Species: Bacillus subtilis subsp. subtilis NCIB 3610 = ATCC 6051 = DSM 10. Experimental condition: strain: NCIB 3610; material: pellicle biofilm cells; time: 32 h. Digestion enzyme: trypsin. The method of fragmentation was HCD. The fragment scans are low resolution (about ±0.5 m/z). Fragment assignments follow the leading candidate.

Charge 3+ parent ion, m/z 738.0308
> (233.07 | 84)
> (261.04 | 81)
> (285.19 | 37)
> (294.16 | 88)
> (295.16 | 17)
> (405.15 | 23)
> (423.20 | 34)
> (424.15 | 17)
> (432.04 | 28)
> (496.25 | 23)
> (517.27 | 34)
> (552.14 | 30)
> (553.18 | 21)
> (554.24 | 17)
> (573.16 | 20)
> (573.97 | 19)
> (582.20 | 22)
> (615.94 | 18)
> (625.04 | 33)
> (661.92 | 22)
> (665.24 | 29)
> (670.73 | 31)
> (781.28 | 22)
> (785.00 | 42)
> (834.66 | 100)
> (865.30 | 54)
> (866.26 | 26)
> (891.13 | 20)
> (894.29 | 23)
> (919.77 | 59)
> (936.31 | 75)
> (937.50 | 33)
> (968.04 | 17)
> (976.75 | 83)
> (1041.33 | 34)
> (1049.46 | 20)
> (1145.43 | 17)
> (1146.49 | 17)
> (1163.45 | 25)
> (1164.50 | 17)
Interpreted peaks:
* 294.16 = y2+ +FK
* 423.20 = y3+ +E
* 552.14 = y4+ +E
* 665.24 = y5+ +L
* 865.30 = y7+ +EA
* 936.31 = y8+ +A
* 1049.46 = y9+ +L
* 785.00 = y14++
* 834.66 = y15++ +V
* 891.13 = y16++ +I
* 919.77 = y17++ +G
* 976.75 = y18++ +N
* 1041.33 = y19++ +E
* 261.04 = b2+ +ME
* 432.04 = b4+ +NG
* 781.28 = b7+ +IVD[Cation:Na]
* 894.29 = b8+ +L
* 496.25 = b9++ +P
* 1163.45 = b11+ +AT
* 582.20 = b11++
* 405.15 = y3-H2O+
* 1145.43 = b11-H2O+
* 573.16 = b11-H2O++
* 233.07 = a2+
* 866.26 = y7+ M+1
* 937.50 = y8+ M+1
* 1164.50 = b11+ M+1
Candidate: MENGIVDLPATLAEALEEFK and a sodium ion in place of a proton (+21.982 Da), position not fixed by the fragments, highly likely, 90%
Species: Bacillus subtilis | Neutral mass: 2211.071 Da